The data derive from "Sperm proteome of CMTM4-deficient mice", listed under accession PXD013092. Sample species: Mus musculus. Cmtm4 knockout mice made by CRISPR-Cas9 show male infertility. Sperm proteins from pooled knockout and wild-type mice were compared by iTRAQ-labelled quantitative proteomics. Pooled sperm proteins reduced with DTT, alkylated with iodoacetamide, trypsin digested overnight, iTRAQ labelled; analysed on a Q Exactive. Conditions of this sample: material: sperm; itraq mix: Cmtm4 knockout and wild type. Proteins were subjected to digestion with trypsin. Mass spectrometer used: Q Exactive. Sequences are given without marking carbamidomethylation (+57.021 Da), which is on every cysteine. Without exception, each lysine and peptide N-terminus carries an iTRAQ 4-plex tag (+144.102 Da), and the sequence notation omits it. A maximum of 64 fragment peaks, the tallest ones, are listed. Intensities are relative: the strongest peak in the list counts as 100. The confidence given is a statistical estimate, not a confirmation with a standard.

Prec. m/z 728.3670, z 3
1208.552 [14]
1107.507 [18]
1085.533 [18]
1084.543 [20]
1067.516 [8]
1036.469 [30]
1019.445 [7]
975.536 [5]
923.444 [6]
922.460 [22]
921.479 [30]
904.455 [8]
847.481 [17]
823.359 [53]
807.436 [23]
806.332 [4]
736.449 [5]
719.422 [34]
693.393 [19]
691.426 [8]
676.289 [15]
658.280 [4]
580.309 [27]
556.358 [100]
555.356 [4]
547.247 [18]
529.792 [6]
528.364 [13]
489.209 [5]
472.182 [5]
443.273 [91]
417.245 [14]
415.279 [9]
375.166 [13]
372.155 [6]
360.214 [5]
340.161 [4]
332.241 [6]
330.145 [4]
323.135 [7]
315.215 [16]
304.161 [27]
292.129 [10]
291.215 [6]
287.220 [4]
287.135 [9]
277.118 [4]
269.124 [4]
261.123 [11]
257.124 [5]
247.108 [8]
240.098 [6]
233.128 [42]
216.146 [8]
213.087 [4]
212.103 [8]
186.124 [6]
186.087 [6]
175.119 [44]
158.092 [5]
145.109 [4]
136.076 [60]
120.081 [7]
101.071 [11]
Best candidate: AVQLYQQTANVFENEER (secure)
Modifications: only the fixed ones
Formula: C92[13C]3H147N26[15N]O32
Intensity explained: 65%
From protein: Gamma-soluble NSF attachment protein (Napg, Q9CWZ7)
Precursor neutral mass: 2182.079 Da
Residues the ladder does not order: N10-V11, N14-E15
Explained peaks: 101.071 is Q immonium | 120.081 is F immonium | 136.076 is Y immonium | 145.109 is cleaved tag | 158.092 is y1-NH3 | 175.119 is y1 | 186.087 is internal AN | 216.146 is b1 | 257.124 is internal QQ | 277.118 is internal FE | 287.135 is y2-NH3 | 287.220 is a2 | 292.129 is internal YQ | 304.161 is y2 | 315.215 is b2 | 415.279 is a3 | 443.273 is b3 | 528.364 is a4 | 547.247 is y4 | 556.358 is b4 | 658.280 is y5-H2O | 676.289 is y5 | 691.426 is a5 | 719.422 is b5 | 806.332 is y6-NH3 | 823.359 is y6 | 847.481 is b6 | 975.536 is b7 | 1019.445 is y8-NH3 | 1036.469 is y8 | 1107.507 is y9 | 1208.552 is y10